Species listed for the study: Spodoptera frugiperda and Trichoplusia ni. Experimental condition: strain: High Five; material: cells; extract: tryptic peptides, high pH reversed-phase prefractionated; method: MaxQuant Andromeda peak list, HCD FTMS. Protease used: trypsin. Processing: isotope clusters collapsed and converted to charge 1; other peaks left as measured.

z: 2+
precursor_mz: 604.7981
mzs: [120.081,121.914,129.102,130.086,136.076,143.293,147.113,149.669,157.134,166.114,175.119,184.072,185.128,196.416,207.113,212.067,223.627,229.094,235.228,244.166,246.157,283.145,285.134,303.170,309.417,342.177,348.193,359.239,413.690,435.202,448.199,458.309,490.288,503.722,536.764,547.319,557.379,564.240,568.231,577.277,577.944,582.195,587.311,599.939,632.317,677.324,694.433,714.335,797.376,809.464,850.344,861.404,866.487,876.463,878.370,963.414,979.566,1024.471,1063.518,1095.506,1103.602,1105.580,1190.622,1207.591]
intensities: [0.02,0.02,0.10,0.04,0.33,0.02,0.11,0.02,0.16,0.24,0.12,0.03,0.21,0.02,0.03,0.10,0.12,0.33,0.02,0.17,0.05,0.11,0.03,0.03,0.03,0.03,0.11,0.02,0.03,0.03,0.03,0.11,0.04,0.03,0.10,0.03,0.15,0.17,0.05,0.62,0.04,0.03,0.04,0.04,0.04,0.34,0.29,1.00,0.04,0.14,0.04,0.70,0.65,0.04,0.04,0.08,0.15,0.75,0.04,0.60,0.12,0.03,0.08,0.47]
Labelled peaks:
y(1)+ 147.113
y(5)+ 577.277
y(6)+ 714.335
y(7)+ 861.404
y(8)+ 1024.471
y(9)+ 1095.506
b(2)+ 185.128
b(3)+ 348.193
b(5)+ 632.317
b(8)+ 963.414
y(1)-H2O+ 129.102
y(1)-NH3+ 130.086
a(2)+ 157.134
internal-FH 285.134
internal-YFH 448.199
imm(F) 120.081
imm(Y) 136.076
Best match: IAYFHGC[Carbamidomethyl]NVK
Estimated probability: 99%
Modifications: carbamidomethylation on C7
Chemical formula: C55H81N15O14S
Monoisotopic mass: 1207.5808 Da
Measured neutral mass: 1207.582 Da
Order not fixed by the main ion series: G6-N8